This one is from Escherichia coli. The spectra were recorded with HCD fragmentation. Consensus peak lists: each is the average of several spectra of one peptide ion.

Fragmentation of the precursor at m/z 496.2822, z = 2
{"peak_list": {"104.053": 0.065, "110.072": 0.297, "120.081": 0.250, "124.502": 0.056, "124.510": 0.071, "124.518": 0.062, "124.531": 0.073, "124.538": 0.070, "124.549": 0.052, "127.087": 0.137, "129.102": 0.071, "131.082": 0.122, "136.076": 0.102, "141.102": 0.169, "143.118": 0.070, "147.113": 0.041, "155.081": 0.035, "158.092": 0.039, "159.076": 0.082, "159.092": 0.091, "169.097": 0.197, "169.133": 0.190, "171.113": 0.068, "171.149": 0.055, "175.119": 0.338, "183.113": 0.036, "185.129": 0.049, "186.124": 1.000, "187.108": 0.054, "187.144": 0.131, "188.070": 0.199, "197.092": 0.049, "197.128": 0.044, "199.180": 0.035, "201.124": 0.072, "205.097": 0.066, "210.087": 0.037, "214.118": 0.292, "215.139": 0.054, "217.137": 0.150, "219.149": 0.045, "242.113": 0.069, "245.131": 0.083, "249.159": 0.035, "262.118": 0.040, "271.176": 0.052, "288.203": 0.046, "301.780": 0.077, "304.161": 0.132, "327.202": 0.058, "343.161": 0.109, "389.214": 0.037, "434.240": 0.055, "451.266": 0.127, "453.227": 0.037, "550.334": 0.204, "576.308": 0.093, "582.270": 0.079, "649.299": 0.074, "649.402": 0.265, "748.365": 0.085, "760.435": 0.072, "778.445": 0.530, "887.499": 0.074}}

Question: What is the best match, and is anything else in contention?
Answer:
#1 NVEVVYIR (confidence 0.99)

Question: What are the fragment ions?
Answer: 136.076: immonium Y, 158.092: y1-NH3, 175.119: y1, 186.124: a2, 197.092: b2-NH3, 214.118: b2, 271.176: y2-NH3, 288.203: y2, 343.161: b3, 434.240: y3-NH3, 451.266: y3, 550.334: y4, 649.402: y5, 760.435: y6-H2O, 778.445: y6

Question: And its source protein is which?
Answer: UPF0229 protein YeaH (yeaH, P76235), residues 286 to 293.

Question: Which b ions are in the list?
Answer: b2 and b3.

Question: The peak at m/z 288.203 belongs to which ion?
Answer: m/z 288.203 is assigned as y2, that is, the last 2 residues (IR), charge 1+.

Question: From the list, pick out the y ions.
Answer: y1, y2, y3, y4, y5 and y6.